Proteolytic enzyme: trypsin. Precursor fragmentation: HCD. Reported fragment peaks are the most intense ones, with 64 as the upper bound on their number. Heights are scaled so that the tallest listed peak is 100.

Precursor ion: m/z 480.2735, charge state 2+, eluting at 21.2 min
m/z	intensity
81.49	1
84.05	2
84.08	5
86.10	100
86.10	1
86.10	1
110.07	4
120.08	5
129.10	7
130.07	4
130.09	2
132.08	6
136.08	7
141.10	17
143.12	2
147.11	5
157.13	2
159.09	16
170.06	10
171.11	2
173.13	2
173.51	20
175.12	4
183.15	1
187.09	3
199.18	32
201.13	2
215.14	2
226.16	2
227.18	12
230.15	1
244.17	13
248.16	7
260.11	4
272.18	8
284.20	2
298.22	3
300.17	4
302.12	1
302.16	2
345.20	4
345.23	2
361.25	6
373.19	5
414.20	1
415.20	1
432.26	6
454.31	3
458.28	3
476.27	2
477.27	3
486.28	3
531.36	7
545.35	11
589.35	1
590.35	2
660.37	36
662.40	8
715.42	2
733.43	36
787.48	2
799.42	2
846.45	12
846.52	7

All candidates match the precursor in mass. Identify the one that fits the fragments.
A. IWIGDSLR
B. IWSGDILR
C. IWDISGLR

The answer is IWDISGLR, option C. The number of matched b and y ions is 4 for A, 4 for B and 8 for C.

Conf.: very strong, 99%
Fragment annotation: {"86.10": "Imm-L/I", "660.37": "y6", "159.09": "Imm-W", "846.45": "y7", "545.35": "y5", "272.18": "a2", "432.26": "y4", "175.12": "y1", "300.17": "b2", "345.23": "y3", "201.13": "int. IS", "173.13": "int. IS-CO", "143.12": "int. GL-CO", "171.11": "int. GL", "415.20": "b3", "302.12": "int. WD"}